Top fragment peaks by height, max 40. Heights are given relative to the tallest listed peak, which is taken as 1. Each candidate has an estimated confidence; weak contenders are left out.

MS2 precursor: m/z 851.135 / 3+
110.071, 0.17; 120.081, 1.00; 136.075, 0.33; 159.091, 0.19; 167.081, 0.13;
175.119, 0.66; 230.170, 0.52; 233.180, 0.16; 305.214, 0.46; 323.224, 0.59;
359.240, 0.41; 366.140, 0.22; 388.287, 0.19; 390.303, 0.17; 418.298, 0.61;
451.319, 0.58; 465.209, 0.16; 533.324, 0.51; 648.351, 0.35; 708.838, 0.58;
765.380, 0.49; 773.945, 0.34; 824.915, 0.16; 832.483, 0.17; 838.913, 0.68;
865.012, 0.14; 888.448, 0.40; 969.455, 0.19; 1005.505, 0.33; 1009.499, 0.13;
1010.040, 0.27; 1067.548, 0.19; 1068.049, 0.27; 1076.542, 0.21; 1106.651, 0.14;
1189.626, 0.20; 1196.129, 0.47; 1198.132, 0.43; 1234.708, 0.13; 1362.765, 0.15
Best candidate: (tmtpro)-LN(deam)DLEDALQQAK(tmtpro)EDLAR
Match confidence: 99%
Alternative assignments: n/a
Formula: C97[13C]14H185N25[15N]4O38 | Share of listed intensity explained: 40% | Protein: Keratin, type II cytoskeletal 1 (KRT1, P04264) | Protein positions: 444-460 | Organism: Homo sapiens | Neutral mass: 2550.383 Da | Residues whose order the peaks leave open: L4-D6, A11-D14, L15-A16
Ions assigned: y1 175.12 | cleaved tag 305.21 | y3 359.24 | a1 390.30 | b1 418.30 | b2 533.32 | b3 648.35 | y11++ 773.95 | b6 1005.51 | y15++ 1010.04 | y16++ 1067.55 | y16++ 13C 1068.05 | b7 1076.54 | y7 1106.65 | b8 1189.63 | y8 1234.71 | y9 1362.77

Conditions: The sample comes from Homo sapiens. The protease used was trypsin. The fragmentation method was HCD, and the measurements were made on Orbitrap Exploris 480.